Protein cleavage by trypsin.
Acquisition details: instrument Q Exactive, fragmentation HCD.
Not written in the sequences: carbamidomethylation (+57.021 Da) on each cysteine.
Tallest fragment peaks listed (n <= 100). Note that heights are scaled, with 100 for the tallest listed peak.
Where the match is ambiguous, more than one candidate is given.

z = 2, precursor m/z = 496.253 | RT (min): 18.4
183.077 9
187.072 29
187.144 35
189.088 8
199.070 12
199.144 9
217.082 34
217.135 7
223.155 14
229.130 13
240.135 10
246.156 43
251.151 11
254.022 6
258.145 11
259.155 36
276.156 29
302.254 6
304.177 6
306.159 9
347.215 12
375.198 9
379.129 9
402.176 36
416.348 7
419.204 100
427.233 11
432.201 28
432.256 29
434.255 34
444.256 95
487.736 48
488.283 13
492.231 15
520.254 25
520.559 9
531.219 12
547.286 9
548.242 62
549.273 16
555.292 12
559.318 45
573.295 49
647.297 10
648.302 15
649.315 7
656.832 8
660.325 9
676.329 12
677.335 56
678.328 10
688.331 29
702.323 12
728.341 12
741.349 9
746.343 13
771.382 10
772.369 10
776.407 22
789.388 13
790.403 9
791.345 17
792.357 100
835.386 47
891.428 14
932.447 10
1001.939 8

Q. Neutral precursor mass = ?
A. The calculation (m/z − 1.00728) × 2 returns 990.491 Da.

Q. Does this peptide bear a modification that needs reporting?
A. No modification to report.

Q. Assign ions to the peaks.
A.
246.156	y2
444.256	y4
573.295	y5
688.331	y6
835.386	y7
304.177	b2
419.204	b3
548.242	b4
746.343	b6
229.130	y2-NH3
427.233	y4-NH3
555.292	y5-H2O
402.176	b3-NH3
531.219	b4-NH3
728.341	b6-H2O
520.254	a4
487.736	prec-NH3++

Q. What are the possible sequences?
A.
1. RFDEPTAR | almost certain

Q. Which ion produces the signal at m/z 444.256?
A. At m/z 444.256 the ion is y4, which denotes the last 4 residues (PTAR), charge 1+.

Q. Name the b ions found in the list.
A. b2, b3, b4 and b6.

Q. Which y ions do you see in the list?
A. y2, y4, y5, y6 and y7.